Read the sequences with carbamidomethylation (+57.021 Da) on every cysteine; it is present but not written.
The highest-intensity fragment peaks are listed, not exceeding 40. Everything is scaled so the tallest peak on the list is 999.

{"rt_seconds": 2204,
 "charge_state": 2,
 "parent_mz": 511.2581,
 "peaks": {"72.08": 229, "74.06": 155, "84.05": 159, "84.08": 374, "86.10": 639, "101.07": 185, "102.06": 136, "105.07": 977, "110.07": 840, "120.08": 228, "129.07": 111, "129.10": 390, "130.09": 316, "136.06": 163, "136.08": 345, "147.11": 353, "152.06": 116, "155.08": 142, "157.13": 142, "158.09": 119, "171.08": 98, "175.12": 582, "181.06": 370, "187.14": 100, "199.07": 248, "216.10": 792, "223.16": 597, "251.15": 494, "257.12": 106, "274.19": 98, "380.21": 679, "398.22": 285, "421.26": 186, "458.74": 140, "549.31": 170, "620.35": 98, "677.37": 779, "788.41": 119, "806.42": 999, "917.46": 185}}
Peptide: SQEGAQFVR, probability 0.99
Chemical formula: C43H68N14O15
Explained intensity: 42%
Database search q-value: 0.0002
Neutral mass: 1020.502 Da
Order not fixed by the main ion series: S1-Q2
Identified fragments: 72.08 (imm. V); 84.05 (imm. E-18); 101.07 (imm. Q); 102.06 (imm. E); 120.08 (imm. F); 158.09 (y1-17); 175.12 (y1); 199.07 (b2-17); 216.10 (b2); 257.12 (int(GAQ)); 274.19 (y2); 421.26 (y3); 458.74 (y8-18^2); 549.31 (y4); 620.35 (y5); 677.37 (y6); 788.41 (y7-18); 806.42 (y7); 917.46 (y8-17)

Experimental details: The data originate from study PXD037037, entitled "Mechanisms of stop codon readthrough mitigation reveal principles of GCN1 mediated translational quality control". The study covers Caenorhabditis elegans and Homo sapiens. Proteins were proteolysed with trypsin. Instrument: Q Exactive HF; fragmentation: HCD.